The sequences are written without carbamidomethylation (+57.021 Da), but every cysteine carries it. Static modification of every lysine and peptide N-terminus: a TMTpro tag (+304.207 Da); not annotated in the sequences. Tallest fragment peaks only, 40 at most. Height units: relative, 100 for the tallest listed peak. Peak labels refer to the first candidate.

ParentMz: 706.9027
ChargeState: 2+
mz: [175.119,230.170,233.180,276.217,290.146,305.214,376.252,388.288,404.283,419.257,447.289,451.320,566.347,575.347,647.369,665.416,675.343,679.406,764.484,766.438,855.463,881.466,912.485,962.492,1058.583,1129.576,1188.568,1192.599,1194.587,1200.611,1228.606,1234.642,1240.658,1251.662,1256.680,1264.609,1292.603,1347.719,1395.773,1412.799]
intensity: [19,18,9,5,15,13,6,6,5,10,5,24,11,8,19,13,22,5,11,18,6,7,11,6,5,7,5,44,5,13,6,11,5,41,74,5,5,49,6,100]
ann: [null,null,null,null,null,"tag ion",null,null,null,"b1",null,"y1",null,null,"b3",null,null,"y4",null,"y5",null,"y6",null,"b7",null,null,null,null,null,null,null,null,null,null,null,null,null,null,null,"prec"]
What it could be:
#1 NLDSGGNK, probable
PTMs: only the fixed ones | Chemical formula: C47[13C]14H103N13[15N]4O20 | Error: -0.6 ppm | Intensity explained: 31% | Observed mass: 1411.791 Da

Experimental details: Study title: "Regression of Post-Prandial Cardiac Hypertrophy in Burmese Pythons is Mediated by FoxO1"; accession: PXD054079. In terms of species, the sample is from Python bivittatus. The protease used was trypsin. Instrument | Q Exactive HF-X. The peak lists were processed by MaxQuant, which moves fragments of known charge to their 1+ m/z.